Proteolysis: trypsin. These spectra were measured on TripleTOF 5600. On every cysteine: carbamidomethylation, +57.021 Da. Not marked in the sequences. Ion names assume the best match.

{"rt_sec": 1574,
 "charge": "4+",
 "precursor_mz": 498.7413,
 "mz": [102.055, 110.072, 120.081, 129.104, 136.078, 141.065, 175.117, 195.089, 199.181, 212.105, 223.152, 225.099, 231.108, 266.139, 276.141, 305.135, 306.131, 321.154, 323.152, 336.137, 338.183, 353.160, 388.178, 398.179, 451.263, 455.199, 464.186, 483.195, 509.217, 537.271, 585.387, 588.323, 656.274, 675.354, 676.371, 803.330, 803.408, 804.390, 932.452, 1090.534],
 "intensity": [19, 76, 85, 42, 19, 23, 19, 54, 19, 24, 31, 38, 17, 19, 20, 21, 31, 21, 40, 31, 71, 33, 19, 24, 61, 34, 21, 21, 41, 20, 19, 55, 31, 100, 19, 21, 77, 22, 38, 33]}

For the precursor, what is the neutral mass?
1990.936 Da, which is the difference m/z − 1.00728 multiplied by 4.

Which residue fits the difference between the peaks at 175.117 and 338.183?
The gap equals 163.066 and corresponds to tyrosine (Y), which has a residue mass of 163.063.

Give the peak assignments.
102.06: imm(E) | 110.07: imm(H) | 120.08: imm(F) | 136.08: imm(Y) | 175.12: y1 | 321.15: y2-17 | 338.18: y2 | 451.26: y3 | 509.22: b5 | 588.32: y4 | 656.27: b6 | 675.35: y5 | 803.33: b7 | 803.41: y6 | 932.45: y7 | 1090.53: y9

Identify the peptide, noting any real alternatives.
GEGHQFFVGTEQSHIYR [99%]